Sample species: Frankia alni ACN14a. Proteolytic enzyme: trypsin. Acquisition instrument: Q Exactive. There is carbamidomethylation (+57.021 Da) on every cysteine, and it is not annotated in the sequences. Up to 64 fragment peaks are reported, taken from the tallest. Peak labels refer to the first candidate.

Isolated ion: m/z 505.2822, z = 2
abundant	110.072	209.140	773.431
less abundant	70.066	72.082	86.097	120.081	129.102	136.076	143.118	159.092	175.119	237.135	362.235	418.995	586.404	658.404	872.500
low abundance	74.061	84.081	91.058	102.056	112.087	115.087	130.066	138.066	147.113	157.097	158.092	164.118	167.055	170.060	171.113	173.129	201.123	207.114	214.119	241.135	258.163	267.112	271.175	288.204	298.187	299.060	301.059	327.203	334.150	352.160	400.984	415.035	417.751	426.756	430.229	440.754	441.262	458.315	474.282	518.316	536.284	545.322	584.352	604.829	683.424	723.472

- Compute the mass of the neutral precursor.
  Neutral mass = 2 × (m/z − 1.00728) = 1008.550 Da.

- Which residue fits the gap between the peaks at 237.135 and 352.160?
  It works out to 115.025, which fits aspartate (D) (residue mass 115.027).

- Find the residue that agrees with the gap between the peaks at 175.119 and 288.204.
  The separation is 113.085, consistent with leucine or isoleucine (L/I) at residue mass 113.084.

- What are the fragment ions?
  175.12	y1
288.20	y2
474.28	y3
545.32	y4
658.40	y5
773.43	y6
872.50	y7
237.14	b2
352.16	b3
536.28	b5
158.09	y1-NH3
271.18	y2-NH3
334.15	b3-H2O
209.14	a2
72.08	V immonium
86.10	L/I immonium
110.07	H immonium
112.09	R-NH3 immonium
159.09	W immonium

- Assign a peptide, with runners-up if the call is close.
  {"HVDLAWIR": "almost certain"}

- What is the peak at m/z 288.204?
  m/z 288.204, ion y2, the last 2 residues (IR), charge 1+.

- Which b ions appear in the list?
  b2, b3 and b5.